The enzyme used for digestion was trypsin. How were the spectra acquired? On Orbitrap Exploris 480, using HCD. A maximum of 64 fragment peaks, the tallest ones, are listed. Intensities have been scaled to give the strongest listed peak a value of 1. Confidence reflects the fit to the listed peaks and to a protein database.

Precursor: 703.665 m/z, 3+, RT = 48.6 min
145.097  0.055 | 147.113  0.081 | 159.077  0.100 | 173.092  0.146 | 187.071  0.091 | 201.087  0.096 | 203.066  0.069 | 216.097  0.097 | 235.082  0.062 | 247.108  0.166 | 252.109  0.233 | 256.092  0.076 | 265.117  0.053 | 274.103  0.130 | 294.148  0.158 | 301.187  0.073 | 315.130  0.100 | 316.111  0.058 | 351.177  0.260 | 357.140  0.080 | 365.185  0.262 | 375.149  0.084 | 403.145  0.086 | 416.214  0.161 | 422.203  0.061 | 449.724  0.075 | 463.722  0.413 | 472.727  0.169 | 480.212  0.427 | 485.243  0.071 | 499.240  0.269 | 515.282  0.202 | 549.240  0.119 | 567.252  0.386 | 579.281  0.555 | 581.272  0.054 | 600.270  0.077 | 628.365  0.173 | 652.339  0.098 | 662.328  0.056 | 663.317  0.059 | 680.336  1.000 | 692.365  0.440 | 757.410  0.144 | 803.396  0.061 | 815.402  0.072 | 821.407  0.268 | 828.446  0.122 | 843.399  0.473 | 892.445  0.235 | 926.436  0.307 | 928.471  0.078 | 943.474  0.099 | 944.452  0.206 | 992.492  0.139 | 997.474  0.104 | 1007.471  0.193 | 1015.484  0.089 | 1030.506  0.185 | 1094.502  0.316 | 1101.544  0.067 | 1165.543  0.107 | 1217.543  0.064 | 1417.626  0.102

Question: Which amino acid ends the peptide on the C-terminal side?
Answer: Lysine, K.

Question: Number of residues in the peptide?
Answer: 19 amino acid residues.

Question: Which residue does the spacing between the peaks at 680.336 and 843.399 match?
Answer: Gap of 163.063 observed, consistent with residue mass 163.063 for tyrosine (Y).

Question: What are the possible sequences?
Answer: NHVSEIYTASDAEIVDAM[+15.9949]K
Confidence: 0.99

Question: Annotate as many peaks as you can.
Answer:
m/z 145.097: int(TA-CO)
m/z 147.113: y1
m/z 159.077: int(AS)
m/z 173.092: int(TA)
m/z 187.071: int(DA)
m/z 201.087: int(AE)
m/z 203.066: int(SD)
m/z 235.082: b2-NH3
m/z 247.108: int(YT-H2O)
m/z 252.109: b2
m/z 256.092: int(ASD-H2O)
m/z 265.117: int(YT)
m/z 274.103: int(ASD)
m/z 294.148: y2
m/z 301.187: y3-CH4SO
m/z 316.111: int(DAE)
m/z 351.177: b3
m/z 365.185: y3
m/z 375.149: int(TASD)
m/z 403.145: int(SDAE)
m/z 416.214: y4-CH4SO
m/z 422.203: b7²⁺
m/z 463.722: b8-H2O²⁺
m/z 472.727: b8²⁺
m/z 480.212: y4
m/z 499.240: b9-H2O²⁺
m/z 515.282: y5-CH4SO
m/z 549.240: b5-H2O
m/z 567.252: b5
m/z 579.281: y5
m/z 600.270: b11-H2O²⁺
m/z 628.365: y6-CH4SO
m/z 652.339: a6
m/z 662.328: b6-H2O
m/z 680.336: b6
m/z 692.365: y6
m/z 757.410: y7-CH4SO
m/z 803.396: y7-H2O
m/z 815.402: a7
m/z 821.407: y7
m/z 828.446: y8-CH4SO
m/z 843.399: b7
m/z 892.445: y8
m/z 926.436: b8-H2O
m/z 943.474: y9-CH4SO
m/z 944.452: b8
m/z 997.474: b9-H2O
m/z 1007.471: y9
m/z 1015.484: b9
m/z 1030.506: y10-CH4SO
m/z 1094.502: y10
m/z 1101.544: y11-CH4SO
m/z 1165.543: y11
m/z 1217.543: b11
m/z 1417.626: b13